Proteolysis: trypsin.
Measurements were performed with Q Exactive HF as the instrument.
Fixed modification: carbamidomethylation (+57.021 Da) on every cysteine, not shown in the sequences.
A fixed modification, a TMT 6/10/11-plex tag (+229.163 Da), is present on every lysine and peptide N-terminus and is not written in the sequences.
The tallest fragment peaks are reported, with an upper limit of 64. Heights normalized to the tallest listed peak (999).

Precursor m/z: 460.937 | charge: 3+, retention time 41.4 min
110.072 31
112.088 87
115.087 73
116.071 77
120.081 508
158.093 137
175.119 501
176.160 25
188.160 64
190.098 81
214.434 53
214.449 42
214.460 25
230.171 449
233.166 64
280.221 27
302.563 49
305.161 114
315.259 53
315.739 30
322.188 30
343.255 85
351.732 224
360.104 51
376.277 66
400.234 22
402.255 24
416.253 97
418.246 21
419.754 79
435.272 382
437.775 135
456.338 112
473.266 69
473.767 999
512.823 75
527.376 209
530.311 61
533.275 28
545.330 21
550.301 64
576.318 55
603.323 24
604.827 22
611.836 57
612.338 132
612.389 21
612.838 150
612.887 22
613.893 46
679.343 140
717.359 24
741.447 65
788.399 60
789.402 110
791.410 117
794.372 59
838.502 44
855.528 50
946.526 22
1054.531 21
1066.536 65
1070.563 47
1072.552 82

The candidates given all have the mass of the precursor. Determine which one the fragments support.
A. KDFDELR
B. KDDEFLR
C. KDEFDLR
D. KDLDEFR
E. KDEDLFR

E fits best. Per candidate, the matched b and y ions number 4 for A, 7 for B, 6 for C, 6 for D and 11 for E.

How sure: 99%
Matched peaks:
  112.088 Imm-R-NH3
  120.081 Imm-F
  158.093 y1-NH3
  175.119 y1
  230.171 tag ion
  305.161 y2-NH3
  322.188 y2
  351.732 b2^2+
  360.104 int(DED)
  416.253 b3^2+
  418.246 y3-NH3
  435.272 y3
  473.767 b4^2+
  530.311 b5^2+
  533.275 y4-NH3
  550.301 y4
  679.343 y5
  794.372 y6
  946.526 b4